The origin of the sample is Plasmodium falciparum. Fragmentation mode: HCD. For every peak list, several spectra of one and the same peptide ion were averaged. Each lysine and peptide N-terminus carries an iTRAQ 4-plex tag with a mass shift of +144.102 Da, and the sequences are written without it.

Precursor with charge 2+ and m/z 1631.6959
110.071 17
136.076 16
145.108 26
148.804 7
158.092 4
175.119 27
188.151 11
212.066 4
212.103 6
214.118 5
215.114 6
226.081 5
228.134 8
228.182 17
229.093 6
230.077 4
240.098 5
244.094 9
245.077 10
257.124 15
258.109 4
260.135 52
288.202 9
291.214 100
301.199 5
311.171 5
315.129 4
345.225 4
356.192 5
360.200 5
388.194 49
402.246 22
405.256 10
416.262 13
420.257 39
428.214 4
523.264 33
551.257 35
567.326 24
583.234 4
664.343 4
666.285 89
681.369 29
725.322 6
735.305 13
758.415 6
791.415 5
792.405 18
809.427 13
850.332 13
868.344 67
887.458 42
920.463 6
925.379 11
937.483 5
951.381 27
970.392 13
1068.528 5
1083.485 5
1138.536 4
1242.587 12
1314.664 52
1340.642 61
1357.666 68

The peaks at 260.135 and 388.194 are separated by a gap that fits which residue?
The gap amounts to 128.059; the matching residue is glutamine (Q) at residue mass 128.059.

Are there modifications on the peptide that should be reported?
No.

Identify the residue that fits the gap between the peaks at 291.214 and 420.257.
Here the gap is 129.043, a match for glutamate (E) with its residue mass of 129.043.

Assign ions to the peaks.
291.214 y1, 420.257 y2, 567.326 y3, 681.369 y4, 809.427 y5, 937.483 y6, 1068.528 y7, 1242.587 y9, 260.135 b1, 388.194 b2, 551.257 b3, 666.285 b4, 868.344 b6, 402.246 y2-H2O, 664.343 y4-NH3, 791.415 y5-H2O, 792.405 y5-NH3, 920.463 y6-NH3, 1138.536 y8-NH3, 735.305 b5-H2O, 850.332 b6-H2O, 951.381 b7-H2O, 360.200 a2, 523.264 a3, 228.134 internal LN, 257.124 internal QQ, 136.076 Y immonium, 145.108 whole tag

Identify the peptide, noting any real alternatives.
1. DQYDSDTLNSEGSDDAYSSMQQNFEK: 99%

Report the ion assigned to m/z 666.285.
At m/z 666.285: b4, corresponding to the first 4 residues (DQYD), charge 1+.

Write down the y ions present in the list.
y1, y2, y3, y4, y5, y6, y7 and y9.